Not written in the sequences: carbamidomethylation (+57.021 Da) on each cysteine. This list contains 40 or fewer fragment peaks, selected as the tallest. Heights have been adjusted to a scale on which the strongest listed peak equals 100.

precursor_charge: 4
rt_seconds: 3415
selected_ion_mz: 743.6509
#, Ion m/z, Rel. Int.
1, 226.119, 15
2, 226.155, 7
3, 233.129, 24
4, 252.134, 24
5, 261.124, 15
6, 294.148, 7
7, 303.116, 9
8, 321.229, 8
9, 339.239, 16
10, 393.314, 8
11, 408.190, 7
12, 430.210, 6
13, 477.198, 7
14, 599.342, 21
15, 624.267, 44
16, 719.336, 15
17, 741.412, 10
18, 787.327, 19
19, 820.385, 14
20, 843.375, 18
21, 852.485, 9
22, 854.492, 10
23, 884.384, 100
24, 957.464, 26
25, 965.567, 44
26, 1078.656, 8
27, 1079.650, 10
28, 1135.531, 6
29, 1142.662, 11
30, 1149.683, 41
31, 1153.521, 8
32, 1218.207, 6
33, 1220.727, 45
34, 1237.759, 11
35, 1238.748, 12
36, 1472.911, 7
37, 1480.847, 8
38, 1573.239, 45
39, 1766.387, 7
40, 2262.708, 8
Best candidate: KPLPDTVTILAAKEEVLPTAPYSENKM[+15.9949] [0.99]
Mass error: +4.1 ppm; Bonds covered: 13 of 26; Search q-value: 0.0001; Protein: 40S ribosomal protein S3 (C4Q4Q6); Protein positions: 204-230; Neutral mass: 2970.574 Da
Assignments: 226.16 (b2) | 233.13 (internal-PY-CO) | 261.12 (internal-PY) | 294.15 (y2) | 321.23 (b3-H2O) | 339.24 (b3) | 408.19 (y3) | 477.20 (internal-PYSE) | 624.27 (y5) | 719.34 (internal-PYSENK) | 787.33 (y6) | 820.39 (y7-CH4SO) | 852.49 (b8) | 884.38 (y7) | 965.57 (b9) | 1078.66 (b10) | 1149.68 (b11) | 1153.52 (y10) | 1220.73 (b12)

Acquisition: organism=Schistosoma mansoni. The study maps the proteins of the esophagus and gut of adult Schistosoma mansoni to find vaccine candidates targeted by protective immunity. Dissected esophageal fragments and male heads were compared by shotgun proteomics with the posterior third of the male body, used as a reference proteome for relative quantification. The sample: material: esophageal fragment; time: adult, 45 days after mouse infection. Digest: trypsin.